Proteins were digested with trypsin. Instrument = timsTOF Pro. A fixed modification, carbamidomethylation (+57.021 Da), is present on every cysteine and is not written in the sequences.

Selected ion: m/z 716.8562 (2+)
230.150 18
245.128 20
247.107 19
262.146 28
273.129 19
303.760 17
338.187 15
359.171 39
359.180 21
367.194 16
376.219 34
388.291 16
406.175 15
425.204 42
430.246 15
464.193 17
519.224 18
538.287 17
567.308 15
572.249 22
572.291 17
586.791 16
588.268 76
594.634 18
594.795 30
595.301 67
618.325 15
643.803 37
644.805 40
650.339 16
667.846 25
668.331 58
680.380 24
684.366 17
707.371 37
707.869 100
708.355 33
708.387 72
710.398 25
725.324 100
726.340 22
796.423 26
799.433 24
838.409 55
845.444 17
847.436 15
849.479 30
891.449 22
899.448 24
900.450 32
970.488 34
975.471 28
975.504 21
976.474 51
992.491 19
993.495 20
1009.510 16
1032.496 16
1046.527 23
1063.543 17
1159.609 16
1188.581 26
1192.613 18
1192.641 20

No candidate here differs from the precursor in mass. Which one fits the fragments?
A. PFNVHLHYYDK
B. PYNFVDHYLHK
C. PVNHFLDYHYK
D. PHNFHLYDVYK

PFNVHLHYYDK, candidate A. Compare the matched b and y ions: 14 for A, 3 for B, 6 for C and 2 for D.

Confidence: 99%
Annotated peaks: 425.204 -> y3; 588.268 -> y4; 725.324 -> y5; 838.409 -> y6; 975.471 -> y7; 1188.581 -> y9; 594.795 -> y9++; 668.331 -> y10++; 245.128 -> b2; 359.171 -> b3; 595.301 -> b5; 708.387 -> b6; 845.444 -> b7; 643.803 -> b10++; 567.308 -> a5; 464.193 -> int(HYY)